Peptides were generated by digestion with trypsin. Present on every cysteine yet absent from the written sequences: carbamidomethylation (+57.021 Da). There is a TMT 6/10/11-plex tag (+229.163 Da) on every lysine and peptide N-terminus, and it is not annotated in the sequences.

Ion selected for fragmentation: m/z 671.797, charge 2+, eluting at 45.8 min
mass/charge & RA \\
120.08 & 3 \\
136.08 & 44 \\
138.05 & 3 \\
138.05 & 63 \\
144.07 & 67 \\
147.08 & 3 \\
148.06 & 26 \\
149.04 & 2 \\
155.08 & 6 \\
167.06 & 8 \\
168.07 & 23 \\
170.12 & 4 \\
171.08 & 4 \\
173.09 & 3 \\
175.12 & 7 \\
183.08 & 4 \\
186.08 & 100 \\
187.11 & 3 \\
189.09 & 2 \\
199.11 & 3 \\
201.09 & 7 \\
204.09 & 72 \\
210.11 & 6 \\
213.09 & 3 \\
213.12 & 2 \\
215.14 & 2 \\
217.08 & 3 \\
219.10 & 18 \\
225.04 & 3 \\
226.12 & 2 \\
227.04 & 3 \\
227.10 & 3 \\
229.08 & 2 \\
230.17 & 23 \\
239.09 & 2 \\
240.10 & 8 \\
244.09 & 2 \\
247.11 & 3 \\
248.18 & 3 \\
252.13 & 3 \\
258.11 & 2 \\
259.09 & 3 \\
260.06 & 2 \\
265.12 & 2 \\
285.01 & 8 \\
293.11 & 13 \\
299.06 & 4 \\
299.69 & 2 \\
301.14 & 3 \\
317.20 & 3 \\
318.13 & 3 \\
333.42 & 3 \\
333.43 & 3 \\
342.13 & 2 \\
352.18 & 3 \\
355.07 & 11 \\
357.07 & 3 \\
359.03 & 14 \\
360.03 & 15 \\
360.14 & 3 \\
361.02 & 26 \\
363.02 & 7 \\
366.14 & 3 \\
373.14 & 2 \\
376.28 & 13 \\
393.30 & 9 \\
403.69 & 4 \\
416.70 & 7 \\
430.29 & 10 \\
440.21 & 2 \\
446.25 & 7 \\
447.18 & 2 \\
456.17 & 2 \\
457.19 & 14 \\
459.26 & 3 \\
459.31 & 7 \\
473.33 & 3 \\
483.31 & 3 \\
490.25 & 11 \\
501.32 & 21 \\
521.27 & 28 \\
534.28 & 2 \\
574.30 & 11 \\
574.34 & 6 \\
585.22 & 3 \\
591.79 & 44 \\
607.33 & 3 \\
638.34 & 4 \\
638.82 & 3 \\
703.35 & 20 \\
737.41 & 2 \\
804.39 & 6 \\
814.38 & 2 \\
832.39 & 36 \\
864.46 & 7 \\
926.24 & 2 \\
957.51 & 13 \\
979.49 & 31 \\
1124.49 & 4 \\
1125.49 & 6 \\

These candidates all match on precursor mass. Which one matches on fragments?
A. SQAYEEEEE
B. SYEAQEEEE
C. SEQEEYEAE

C. The b and y ions that match come to 2 for A, 2 for B and 8 for C.

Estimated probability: 99%
Peak annotations: imm. Y = 136.08; b5 = 832.39; y1 = 148.06; intact tag = 230.17; b4 = 703.35; y2 = 219.10; b3 = 574.30; b2 = 446.25; y2-H2O = 201.09; a5 = 804.39; b7 = 1124.49; b1 = 317.20; b5-H2O = 814.38